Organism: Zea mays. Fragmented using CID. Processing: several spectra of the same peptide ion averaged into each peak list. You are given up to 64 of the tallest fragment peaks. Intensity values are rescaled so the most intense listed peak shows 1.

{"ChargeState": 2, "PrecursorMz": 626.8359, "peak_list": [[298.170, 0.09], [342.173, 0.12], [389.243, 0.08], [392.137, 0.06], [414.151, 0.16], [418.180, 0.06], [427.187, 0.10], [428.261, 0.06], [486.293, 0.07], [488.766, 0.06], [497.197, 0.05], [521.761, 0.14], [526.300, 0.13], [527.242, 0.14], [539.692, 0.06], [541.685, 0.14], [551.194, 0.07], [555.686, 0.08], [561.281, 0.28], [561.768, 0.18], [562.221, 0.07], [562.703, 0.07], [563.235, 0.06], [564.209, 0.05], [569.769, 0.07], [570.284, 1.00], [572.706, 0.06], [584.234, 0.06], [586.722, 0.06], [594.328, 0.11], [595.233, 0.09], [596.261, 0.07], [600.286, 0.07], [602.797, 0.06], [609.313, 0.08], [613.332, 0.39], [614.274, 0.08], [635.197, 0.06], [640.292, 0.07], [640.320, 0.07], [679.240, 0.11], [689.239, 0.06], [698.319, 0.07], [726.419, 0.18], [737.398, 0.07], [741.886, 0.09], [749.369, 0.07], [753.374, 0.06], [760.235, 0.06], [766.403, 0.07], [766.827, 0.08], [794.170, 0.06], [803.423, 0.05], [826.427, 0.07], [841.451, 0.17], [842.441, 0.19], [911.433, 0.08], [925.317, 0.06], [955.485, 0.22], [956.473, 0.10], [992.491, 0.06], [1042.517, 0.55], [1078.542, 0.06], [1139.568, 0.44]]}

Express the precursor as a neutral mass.
The value is 1251.657 Da, the product of (m/z − 1.00728) and 2.

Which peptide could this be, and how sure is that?
IPSNDLSHTIR [0.99]

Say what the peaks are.
b_3 at 298.17, y_3 at 389.24, internal PSND at 414.15, y_9^2 at 521.76, y_4 at 526.30, b_5 at 527.24, y_10-18^2 at 561.28, y_10-17^2 at 561.77, y_10^2 at 570.28, y_5 at 613.33, internal PSNDLS at 614.27, b_6 at 640.32, y_6 at 726.42, y_7 at 841.45, y_7 isotope at 842.44, y_8 at 955.49, y_8 isotope at 956.47, y_9 at 1042.52, b_10 at 1078.54, y_10 at 1139.57

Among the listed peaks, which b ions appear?
b3, b5, b6 and b10.

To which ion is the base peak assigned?
The signal at m/z 570.284 is annotated y_10^2: the last 10 residues (PSNDLSHTIR), charge 2+.